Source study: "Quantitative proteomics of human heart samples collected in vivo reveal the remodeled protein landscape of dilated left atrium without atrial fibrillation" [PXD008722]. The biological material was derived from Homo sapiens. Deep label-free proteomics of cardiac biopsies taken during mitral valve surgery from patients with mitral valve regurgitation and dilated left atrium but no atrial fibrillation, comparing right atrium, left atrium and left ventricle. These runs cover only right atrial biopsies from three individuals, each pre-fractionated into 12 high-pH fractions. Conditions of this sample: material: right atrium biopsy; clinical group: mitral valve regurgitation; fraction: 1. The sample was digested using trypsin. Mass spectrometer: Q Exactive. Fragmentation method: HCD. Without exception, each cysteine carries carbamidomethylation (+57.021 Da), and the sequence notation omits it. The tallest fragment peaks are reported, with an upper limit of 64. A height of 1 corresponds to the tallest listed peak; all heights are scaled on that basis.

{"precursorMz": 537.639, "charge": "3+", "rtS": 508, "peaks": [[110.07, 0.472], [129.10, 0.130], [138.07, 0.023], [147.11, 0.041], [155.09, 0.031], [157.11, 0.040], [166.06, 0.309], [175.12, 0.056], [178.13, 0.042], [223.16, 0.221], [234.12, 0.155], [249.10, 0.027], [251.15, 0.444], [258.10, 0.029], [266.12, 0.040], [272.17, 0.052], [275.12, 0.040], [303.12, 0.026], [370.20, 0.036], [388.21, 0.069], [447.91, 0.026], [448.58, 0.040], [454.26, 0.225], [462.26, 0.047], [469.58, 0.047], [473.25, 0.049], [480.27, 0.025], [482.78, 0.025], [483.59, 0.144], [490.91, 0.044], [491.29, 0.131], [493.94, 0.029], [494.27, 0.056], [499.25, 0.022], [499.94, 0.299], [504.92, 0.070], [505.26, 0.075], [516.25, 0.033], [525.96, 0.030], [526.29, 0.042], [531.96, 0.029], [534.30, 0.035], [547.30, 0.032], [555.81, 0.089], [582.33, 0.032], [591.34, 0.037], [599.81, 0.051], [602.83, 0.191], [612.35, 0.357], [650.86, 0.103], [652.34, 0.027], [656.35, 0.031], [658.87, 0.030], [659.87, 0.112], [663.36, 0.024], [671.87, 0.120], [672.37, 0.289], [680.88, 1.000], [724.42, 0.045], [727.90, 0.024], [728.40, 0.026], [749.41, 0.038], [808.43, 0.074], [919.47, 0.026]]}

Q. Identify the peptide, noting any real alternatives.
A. IHHLETRPAQRPR
Estimated confidence: high

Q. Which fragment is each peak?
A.
110.07	H immonium
157.11	y1-H2O
175.12	y1
223.16	a2
251.15	b2
272.17	y2
275.12	internal HH
370.20	b3-H2O
388.21	b3
454.26	y11³⁺
482.78	y8-NH3²⁺
491.29	y8²⁺
499.94	y12³⁺
531.96	p-NH3³⁺
547.30	y9-NH3²⁺
555.81	y9²⁺
612.35	y10²⁺
671.87	y11-H2O²⁺
672.37	y11-NH3²⁺
680.88	y11²⁺
724.42	y6
749.41	y12²⁺